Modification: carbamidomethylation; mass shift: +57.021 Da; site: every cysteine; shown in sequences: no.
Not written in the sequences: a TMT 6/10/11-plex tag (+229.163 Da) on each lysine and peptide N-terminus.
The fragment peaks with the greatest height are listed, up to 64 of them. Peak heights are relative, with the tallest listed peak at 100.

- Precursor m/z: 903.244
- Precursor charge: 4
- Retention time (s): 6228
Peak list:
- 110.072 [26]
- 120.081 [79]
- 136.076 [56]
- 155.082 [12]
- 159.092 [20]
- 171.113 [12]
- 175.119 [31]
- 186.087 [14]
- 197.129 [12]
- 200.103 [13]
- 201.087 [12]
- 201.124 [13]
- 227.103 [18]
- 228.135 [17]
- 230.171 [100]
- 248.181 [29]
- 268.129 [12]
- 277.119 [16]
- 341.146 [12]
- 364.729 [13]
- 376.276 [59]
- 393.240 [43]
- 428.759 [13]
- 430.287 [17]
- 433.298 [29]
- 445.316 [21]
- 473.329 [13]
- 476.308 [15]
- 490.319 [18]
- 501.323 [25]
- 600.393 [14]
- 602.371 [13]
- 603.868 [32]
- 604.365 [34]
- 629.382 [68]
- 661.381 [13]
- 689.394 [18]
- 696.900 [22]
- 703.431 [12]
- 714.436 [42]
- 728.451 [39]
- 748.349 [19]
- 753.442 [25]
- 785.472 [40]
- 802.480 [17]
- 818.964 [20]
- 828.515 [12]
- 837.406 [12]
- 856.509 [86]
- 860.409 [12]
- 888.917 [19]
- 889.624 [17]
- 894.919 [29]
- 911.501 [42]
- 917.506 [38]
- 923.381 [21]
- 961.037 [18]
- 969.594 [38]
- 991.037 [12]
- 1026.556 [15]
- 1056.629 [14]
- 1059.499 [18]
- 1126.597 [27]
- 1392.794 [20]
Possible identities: {"SIAQVGAISAGNDFEVGQMIADAMDKVGK": 0.90}
Monoisotopic mass: 3608.9151 Da
Order taken from the database: S1-I2, A10-E15, G17-Q18, A23-D25, K26-V27
Peaks accounted for:
- imm F, 120.08
- int. GQ, 186.09
- int. AQ, 200.10
- int. IS, 201.12
- int. QV, 228.14
- intact tag, 230.17
- int. FE, 277.12
- y1, 376.28
- b2, 430.29
- y2, 433.30
- y4^2+, 445.32
- a3, 473.33
- b3, 501.32
- y7^2+, 603.87
- y7^2+ isotope, 604.37
- b4, 629.38
- y8^2+, 661.38
- y9^2+, 696.90
- b5, 728.45
- y10^2+, 753.44
- b6, 785.47
- y11^2+, 818.96
- a7, 828.52
- b7, 856.51
- y4, 889.62
- y13^2+, 911.50
- y14^2+, 961.04
- b8, 969.59
- b9, 1056.63
- y9, 1392.79

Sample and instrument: organism=Synechococcus elongatus PCC 7942 = FACHB-805. Sample conditions: strain: PCC 7942; method: TMT labelling, nanoLC-MS/MS Q Exactive HF-X, HCD DDA; mixed conditions: uninduced, 2 h induced, 4 h induced degron system (3 replicates each). Digestion: trypsin.